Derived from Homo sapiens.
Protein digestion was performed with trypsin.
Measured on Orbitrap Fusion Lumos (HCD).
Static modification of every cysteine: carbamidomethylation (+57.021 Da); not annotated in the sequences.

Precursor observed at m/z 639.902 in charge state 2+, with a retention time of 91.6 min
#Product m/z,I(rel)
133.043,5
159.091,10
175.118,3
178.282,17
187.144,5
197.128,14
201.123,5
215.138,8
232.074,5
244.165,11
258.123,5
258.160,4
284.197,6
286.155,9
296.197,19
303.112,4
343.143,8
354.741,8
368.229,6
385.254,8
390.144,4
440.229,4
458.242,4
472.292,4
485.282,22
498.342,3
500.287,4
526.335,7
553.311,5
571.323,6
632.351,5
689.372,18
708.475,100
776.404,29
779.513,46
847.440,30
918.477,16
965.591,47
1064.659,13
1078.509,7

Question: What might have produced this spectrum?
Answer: LTVWAPLLPLR (prob. 99%)

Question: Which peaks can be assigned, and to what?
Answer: 708.48 = y6 | 965.59 = y8 | 779.51 = y7 | 296.20 = b3-H2O | 197.13 = b2-H2O | 1064.66 = y9 | 159.09 = W immonium | 286.16 = internal VW | 385.25 = y3 | 215.14 = b2 | 354.74 = y6^2 | 368.23 = y3-NH3 | 571.32 = b5 | 187.14 = a2 | 553.31 = b5-H2O | 201.12 = internal TV | 258.12 = internal WA | 458.24 = internal TVWA | 472.29 = a4 | 258.16 = internal VW-CO | 500.29 = b4 | 175.12 = y1 | 498.34 = y4

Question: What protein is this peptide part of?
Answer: Transmembrane protein 132A (TMEM132A, Q24JP5), residues 488 to 498.

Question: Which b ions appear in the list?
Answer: b2, b4 and b5.

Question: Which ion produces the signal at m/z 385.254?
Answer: The annotation at m/z 385.254 is y3, which stands for the last 3 residues (PLR), charge 1+.

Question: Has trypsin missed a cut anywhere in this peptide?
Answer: Missed sites: 0.